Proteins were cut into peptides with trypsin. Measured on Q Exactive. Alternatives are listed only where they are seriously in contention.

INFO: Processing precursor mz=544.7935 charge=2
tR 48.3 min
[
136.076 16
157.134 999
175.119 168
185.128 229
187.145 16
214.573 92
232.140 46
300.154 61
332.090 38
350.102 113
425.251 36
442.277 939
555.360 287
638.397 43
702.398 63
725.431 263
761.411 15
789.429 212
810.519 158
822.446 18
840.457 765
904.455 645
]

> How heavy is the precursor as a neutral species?
With 1.00728 as the proton mass, (m/z − 1.00728) × 2 = 1087.572 Da.

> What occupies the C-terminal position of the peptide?
Residue: arginine (R).

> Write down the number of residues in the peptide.
10 residues long.

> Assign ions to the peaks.
- y1 +R, 175.12
- y2 +G, 232.14
- y4 +PI, 442.28
- y5 +I, 555.36
- y6 +M(+15.99), 702.40
- y7 +S, 789.43
- y8 +D, 904.46
- b2 +AI, 185.13
- b3 +D, 300.15
- y4-NH3, 425.25
- y6-CH4SO, 638.40
- y7-CH4SO, 725.43
- y8-CH4SO, 840.46
- a2, 157.13
- int. DSM(+15.99)-H2O, 332.09
- int. DSM(+15.99), 350.10

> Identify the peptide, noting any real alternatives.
{"AIDSM(+15.99)IPIGR": "99%"}

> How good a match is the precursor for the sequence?
Calculated m/z 544.7921 implies an error of +2.6 ppm.